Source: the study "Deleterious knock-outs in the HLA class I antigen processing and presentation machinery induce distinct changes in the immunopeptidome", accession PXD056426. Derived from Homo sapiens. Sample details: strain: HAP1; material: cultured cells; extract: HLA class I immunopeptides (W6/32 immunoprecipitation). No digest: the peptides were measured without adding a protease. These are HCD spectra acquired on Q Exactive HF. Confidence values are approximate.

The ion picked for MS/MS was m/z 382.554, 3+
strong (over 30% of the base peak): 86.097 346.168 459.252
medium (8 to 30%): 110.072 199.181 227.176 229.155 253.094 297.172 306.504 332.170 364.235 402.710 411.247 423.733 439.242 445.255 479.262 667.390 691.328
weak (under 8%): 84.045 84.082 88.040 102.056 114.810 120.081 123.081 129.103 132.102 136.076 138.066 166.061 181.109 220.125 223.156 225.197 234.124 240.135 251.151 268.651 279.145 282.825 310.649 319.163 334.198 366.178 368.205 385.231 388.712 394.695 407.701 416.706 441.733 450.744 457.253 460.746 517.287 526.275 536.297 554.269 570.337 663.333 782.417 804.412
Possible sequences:
  IIHDPGRGAPL (99%)
Elemental formula: C51H84N16O14
Theoretical neutral mass: 1144.6353 Da
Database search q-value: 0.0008
Protein: Large ribosomal subunit protein uL2 (RPL8, P62917)
Position in protein: 48-58
Taxon: Homo sapiens
Precursor neutral mass: 1144.640 Da
Ion assignments: b(9)^2 (459.25); imm L/I (86.10); a(2) (199.18); internal PGRGA (439.24); imm H (110.07); internal HD (253.09); y(2) (229.16); b(3) (364.24); y(7) (667.39); b(8)^2 (423.73); b(4) (479.26); b(2) (227.18); b(4)^2 (240.14); internal IH (251.15); internal IHD (366.18); y(1) (132.10); y(7)^2 (334.20); y(8) (782.42); internal PGRGAP (536.30); internal PGRG (368.21); imm D (88.04); internal IH-28 (223.16); y(6) (570.34)